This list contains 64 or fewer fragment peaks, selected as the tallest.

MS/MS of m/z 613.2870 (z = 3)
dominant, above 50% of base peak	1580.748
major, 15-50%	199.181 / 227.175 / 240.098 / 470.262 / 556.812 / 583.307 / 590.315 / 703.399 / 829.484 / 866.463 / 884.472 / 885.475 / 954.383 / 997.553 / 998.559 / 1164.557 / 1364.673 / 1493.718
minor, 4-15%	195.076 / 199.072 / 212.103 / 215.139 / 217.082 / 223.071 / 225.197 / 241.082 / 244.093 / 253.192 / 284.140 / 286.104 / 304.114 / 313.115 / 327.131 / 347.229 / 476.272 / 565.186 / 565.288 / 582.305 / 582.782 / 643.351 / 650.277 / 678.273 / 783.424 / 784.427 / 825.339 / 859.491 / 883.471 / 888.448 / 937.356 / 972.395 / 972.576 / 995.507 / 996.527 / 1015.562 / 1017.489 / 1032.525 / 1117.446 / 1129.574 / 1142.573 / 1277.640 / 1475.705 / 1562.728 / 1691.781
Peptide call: EQSESIFEYLNESIK plus a sodium ion in place of a proton (+21.982 Da), site not determined (probable)
From protein: ARF guanine-nucleotide exchange factor 2 (GEA2, P39993) | Precursor neutral mass: 1836.839 Da
Peak assignments: 199.072 (int. SE-18) | 217.082 (int. SE) | 240.098 (b2-18) | 241.082 (b2-17) | 244.093 (int. NE) | 286.104 (int. SES-18) | 304.114 (int. SES) | 327.131 (b3-18) | 347.229 (y3) | 476.272 (y4) | 582.782 (y9^2+) | 590.315 (y5) | 703.399 (y6) | 866.463 (y7) | 954.383 (b8-18) | 972.395 (b8) | 1017.489 (y8) | 1117.446 (b9-18) | 1164.557 (y9) | 1277.640 (y10) | 1364.673 (y11) | 1475.705 (y12-18) | 1493.718 (y12) | 1562.728 (y13-18) | 1580.748 (y13) | 1691.781 (y14-17)

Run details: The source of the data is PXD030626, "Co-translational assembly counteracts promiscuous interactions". Biological source: Saccharomyces cerevisiae. Sample details: material: affinity pull-down eluate. Protease for the digest: trypsin. Note that the instrument was Orbitrap Fusion Lumos. Fragment peaks have been charge-reduced to 1+ wherever their charge could be determined.